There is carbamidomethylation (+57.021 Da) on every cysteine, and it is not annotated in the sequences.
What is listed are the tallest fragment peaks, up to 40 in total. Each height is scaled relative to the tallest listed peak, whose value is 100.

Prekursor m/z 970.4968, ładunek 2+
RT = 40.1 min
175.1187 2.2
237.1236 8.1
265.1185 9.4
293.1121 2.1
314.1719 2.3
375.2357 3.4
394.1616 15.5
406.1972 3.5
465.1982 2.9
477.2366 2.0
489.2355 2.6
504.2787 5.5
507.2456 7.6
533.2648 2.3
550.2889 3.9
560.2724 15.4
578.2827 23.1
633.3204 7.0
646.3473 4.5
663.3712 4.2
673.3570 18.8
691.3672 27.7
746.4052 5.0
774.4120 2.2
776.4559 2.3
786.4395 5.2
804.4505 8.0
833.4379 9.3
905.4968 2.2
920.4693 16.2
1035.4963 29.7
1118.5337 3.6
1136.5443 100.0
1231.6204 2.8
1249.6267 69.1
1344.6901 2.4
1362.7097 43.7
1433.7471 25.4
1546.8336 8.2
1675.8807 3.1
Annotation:
ion	m/z
y10	1136.54
y11	1249.63
y12	1362.71
y9	1035.50
b6	691.37
y13	1433.75
b5	578.28
b6-H2O	673.36
y8	920.47
b3	394.16
b5-H2O	560.27
b2	265.12
y7	833.44
y14	1546.83
a2	237.12
b7	804.45
b4	507.25
y5	633.32
y4	504.28
b7-H2O	786.44
y6	746.41
a6	663.37
a5	550.29
y10-H2O	1118.53
int(YEL)	406.20
y3	375.24
y15	1675.88
y11-H2O	1231.62
b4-H2O	489.24
y12-H2O	1344.69
int(ELA)	314.17
a7	776.46
y1	175.12
b8	905.50
int(YE)	293.11
int(YELA)	477.24
ID: TYELALITDSSLEETVR
Reliability: secure, 99%
Mods: none | Explained intensity: 98% | Bonds covered: 14 of 16 | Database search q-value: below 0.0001 | Protein's organism: Ferrimicrobium acidiphilum

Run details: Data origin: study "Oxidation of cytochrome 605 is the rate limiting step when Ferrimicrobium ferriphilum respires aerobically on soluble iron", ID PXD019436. Sample organism: Ferrimicrobium acidiphilum DSM 19497. Conditions of this sample: strain: DSM 19497; material: cells. The proteins had been digested by trypsin. Mass spectrometer Orbitrap Fusion, fragmentation HCD.